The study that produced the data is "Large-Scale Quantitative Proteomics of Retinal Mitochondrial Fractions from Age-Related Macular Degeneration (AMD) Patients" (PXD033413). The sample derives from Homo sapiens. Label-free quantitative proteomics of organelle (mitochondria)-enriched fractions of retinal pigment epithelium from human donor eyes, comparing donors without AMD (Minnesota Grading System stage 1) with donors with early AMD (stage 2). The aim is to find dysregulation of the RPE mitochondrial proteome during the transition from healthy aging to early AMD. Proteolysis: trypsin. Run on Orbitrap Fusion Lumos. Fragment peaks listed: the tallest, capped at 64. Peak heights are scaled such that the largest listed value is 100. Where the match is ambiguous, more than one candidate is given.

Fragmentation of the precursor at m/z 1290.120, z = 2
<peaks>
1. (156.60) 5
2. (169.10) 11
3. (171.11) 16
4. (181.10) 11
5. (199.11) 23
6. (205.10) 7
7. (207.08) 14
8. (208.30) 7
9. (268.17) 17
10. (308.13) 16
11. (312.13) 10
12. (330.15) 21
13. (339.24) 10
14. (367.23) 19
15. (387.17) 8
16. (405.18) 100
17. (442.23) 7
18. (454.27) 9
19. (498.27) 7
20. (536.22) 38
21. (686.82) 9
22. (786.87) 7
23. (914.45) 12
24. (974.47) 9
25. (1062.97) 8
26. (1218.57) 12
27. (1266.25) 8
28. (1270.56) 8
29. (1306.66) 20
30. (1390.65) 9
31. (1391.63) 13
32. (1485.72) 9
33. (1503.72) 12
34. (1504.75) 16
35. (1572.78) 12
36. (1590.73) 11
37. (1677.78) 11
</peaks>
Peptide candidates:
1. TITSQWKEEDATLSSPAVVMPTMG, highly likely, 90%
PTMs: none
Molecular formula: C111H179N27O39S2
Calculated mass: 2578.2295 Da
Bonds covered: 9 of 23
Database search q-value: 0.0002
Protein: Methylmalonate-semialdehyde/malonate-semialdehyde dehydrogenase [acylating], mitochondrial (ALDH6A1, Q02252)
Taxon: Homo sapiens
Neutral mass: 2578.225 Da
Termini: one end was not made by the enzyme
Residues whose order the peaks leave open: T1-D10, A11-T12, P16-V19, M23-G24
Peak labels: y4 at 405.18 | y5 at 536.22 | int(PT) at 199.11 | int(MPT) at 330.15 | int(PAVV) at 367.23 | int(PAV) at 268.17 | y3 at 308.13 | int(AV) at 171.11 | y2 at 207.08 | b13 at 1503.72 | b10 at 1218.57 | b17-H2O²⁺ at 914.45 | b14-H2O at 1572.78 | int(PA) at 169.10 | b15 at 1677.78 | b14 at 1590.73 | int(PT-H2O) at 181.10 | b12-H2O²⁺ at 686.82 | b13-H2O at 1485.72 | b12 at 1390.65 | y4-H2O at 387.17 | b14-H2O²⁺ at 786.87 | int(PAVVM) at 498.27